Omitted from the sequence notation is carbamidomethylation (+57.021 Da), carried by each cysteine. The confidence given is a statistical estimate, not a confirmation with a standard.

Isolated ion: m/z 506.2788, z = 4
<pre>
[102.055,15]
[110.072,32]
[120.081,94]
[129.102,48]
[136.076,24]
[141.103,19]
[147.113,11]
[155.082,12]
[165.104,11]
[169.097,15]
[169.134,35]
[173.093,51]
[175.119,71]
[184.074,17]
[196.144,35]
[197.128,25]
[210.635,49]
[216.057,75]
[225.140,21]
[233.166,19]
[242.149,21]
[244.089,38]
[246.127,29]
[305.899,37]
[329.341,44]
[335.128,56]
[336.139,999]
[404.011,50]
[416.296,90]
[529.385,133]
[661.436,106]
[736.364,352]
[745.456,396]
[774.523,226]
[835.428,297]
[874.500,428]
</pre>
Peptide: AEVAAHLEDVIESELLKR
Est. probability: 90%
Calculated mass: 2021.0793 Da
Error: +3.3 ppm
Share of listed intensity explained: 31%
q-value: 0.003
Order not fixed by the main ion series: A1-I11, S13-E14, L16-K17
Explained peaks: 102.055 is imm(E), 110.072 is imm(H), 173.093 is a2, 175.119 is y1, 242.149 is int. VAA, 416.296 is y3, 529.385 is y4, 745.456 is y6, 874.500 is y7

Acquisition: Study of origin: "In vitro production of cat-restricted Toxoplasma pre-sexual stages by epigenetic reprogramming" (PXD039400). Species listed for the study: Homo sapiens and Toxoplasma gondii RH. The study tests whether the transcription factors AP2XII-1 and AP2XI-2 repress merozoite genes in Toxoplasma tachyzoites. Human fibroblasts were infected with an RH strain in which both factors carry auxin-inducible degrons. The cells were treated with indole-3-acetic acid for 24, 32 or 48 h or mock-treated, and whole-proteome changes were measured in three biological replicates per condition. Experimental condition: strain: RH AP2XII-1 mAID / AP2XI-2 mAID; material: infected human foreskin fibroblast cells; genotype: AP2XII-1 and AP2XI-2 conditional double knockdown (auxin-inducible degron); treatment: indole-3-acetic acid (AP2 depletion); time: 48 h; medium: DMEM with 10% fetal bovine serum. Protease: trypsin. The instrument was Q Exactive HF.